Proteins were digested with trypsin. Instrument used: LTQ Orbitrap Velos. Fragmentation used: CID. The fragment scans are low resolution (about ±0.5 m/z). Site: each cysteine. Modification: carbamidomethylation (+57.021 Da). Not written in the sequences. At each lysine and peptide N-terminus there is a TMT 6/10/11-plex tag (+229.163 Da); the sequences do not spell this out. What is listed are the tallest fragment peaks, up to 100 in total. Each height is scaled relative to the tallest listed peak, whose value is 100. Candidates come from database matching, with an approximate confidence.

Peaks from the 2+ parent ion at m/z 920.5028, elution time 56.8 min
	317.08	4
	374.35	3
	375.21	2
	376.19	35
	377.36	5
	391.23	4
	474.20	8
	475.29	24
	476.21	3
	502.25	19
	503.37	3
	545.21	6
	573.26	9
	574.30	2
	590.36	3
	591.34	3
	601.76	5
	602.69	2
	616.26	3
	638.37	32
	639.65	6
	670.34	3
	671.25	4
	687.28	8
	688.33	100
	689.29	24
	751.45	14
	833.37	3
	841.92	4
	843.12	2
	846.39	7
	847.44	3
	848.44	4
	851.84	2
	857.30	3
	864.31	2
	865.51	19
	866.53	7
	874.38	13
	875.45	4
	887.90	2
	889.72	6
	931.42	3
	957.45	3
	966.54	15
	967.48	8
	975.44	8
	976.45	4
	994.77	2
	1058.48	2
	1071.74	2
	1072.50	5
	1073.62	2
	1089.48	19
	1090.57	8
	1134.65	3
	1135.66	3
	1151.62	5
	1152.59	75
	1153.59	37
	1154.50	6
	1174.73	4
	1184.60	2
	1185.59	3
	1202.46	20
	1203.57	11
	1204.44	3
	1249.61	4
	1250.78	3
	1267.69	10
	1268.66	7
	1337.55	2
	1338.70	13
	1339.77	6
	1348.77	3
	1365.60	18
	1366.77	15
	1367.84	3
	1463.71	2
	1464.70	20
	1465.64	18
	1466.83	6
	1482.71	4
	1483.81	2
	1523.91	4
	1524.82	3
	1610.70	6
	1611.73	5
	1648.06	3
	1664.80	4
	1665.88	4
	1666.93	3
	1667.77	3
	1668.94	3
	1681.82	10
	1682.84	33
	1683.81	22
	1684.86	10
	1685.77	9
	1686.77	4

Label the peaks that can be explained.
376.19: y1
475.29: y2
638.37: y3
751.45: y4
865.51: y5
966.54: y6
1152.59: y7
1267.69: y8
1338.70: y9
1523.91: y11
317.08: b1
502.25: b3
573.26: b4
688.33: b5
874.38: b6
975.44: b7
1089.48: b8
1202.46: b9
1365.60: b10
1464.70: b11
848.44: y5-NH3
1134.65: y7-H2O
1135.66: y7-NH3
1249.61: y8-H2O
670.34: b5-H2O
671.25: b5-NH3
857.30: b6-NH3
957.45: b7-H2O
1072.50: b8-NH3
1184.60: b9-H2O
1185.59: b9-NH3
474.20: a3
545.21: a4
846.39: a6
377.36: y1 isotope
476.21: y2 isotope
503.37: b3 isotope
574.30: b4 isotope
689.29: b5 isotope
866.53: y5 isotope
875.45: b6 isotope
967.48: y6 isotope
976.45: b7 isotope
1073.62: b8-NH3 isotope
1090.57: b8 isotope
1153.59: y7 isotope
1203.57: b9 isotope
1250.78: y8-H2O isotope
1268.66: y8 isotope
1339.77: y9 isotope
1366.77: b10 isotope
1465.64: b11 isotope
1524.82: y11 isotope

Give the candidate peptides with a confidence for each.
SGQADWTNLYVK (0.99)

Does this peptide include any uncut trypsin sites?
No site was missed.